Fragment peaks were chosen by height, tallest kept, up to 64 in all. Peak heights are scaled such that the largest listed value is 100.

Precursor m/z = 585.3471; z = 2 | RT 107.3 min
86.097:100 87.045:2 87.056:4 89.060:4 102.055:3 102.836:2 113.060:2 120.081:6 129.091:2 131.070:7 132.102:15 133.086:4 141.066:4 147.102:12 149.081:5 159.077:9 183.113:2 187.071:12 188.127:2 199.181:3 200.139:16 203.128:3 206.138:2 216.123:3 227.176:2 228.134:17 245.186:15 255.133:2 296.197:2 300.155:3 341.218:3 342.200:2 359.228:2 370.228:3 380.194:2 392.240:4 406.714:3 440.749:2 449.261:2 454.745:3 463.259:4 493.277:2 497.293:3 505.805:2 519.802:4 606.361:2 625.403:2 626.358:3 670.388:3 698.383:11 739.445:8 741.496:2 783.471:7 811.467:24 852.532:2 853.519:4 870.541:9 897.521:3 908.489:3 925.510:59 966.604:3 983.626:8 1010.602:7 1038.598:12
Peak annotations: y(1) +L (132.102) | y(2) +L (245.186) | y(3) +N (359.228) | y(6) +RLI (741.496) | y(7) +E (870.541) | y(8) +I (983.626) | b(2) +GE (187.071) | b(3) +I (300.155) | b(6) +ERL (698.383) | b(7) +I (811.467) | b(8) +N (925.510) | b(8)++ (463.259) | b(9) +L (1038.598) | b(9)++ (519.802) | y(2)-H2O (227.176) | y(3)-H2O (341.218) | y(3)-NH3 (342.200) | y(7)-H2O (852.532) | y(7)-NH3 (853.519) | y(8)-NH3 (966.604) | b(8)-NH3 (908.489) | b(8)-NH3++ (454.745) | a(2) (159.077) | a(6) (670.388) | a(7) (783.471) | a(8) (897.521) | a(9) (1010.602) | int IN-CO (200.139) | int IN (228.134) | imm. L/I (86.097) | imm. N (87.056) | imm. E (102.055)
Top hit: GEIERLINLL
Certainty: 0.99
Elemental formula: C52H92N14O16
Mass error: -1.6 ppm
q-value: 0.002
Protein match: Protein virilizer homolog (VIRMA, Q69YN4)
Residues: 622-631
Organism: Homo sapiens
Measured neutral mass: 1168.680 Da

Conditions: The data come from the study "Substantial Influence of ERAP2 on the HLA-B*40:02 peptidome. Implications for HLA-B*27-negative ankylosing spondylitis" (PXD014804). The sample was taken from Homo sapiens. Experimental condition: strain: HMy2.C1R transfected with HLA-B*40:02; material: B lymphoblastoid cells; extract: HLA class I-bound peptides (W6/32 immunoaffinity, acid elution). Prep note: protease digestion skipped. Instrument used: Q Exactive. Fragmentation used: HCD.